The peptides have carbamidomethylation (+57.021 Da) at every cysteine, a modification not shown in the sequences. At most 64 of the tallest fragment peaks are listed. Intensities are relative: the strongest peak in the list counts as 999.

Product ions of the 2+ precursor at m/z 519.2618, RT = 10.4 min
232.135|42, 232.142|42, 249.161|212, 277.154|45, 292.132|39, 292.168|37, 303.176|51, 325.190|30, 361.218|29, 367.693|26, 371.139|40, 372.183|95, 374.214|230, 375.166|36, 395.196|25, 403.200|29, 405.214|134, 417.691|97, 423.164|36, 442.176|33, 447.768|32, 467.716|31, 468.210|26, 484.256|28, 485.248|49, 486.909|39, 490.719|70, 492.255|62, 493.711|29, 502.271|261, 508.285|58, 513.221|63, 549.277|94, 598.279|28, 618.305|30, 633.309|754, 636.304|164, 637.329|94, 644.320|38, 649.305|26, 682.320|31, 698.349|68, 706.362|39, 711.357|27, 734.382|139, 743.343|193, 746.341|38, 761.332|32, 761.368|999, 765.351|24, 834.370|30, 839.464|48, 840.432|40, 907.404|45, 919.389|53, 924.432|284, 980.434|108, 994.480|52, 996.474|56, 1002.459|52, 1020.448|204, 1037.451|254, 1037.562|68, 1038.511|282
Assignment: LYQMQAAGR
Estimated probability: 99%
Competing matches: none found
Formula: C44H72N14O13S
Calculated monoisotopic mass: 1036.5124 Da
Backbone bonds with an ion: 7 of 8
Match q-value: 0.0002
From protein: Adenosylhomocysteinase (ahcY, B2UR10)
Location: 202-210
Taxon: Akkermansia muciniphila
Measured neutral mass: 1036.509 Da
Order not fixed by the main ion series: G8-R9
Assignments: 232.14 -> y(2) | 249.16 -> a(2) | 277.15 -> b(2) | 303.18 -> y(3) | 374.21 -> y(4) | 405.21 -> b(3) | 485.25 -> y(5)-NH3 | 502.27 -> y(5) | 633.31 -> y(6) | 761.37 -> y(7) | 907.40 -> y(8)-NH3 | 924.43 -> y(8)

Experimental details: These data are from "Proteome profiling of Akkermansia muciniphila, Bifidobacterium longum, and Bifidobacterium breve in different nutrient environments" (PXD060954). This one is from Akkermansia muciniphila ATCC BAA-835. The sample: strain: ATCC BAA-835; treatment: monoculture; medium: BHI base medium; material: cell pellet; time: 24 h. The enzyme used for digestion was trypsin. MS/MS acquired on timsTOF Pro.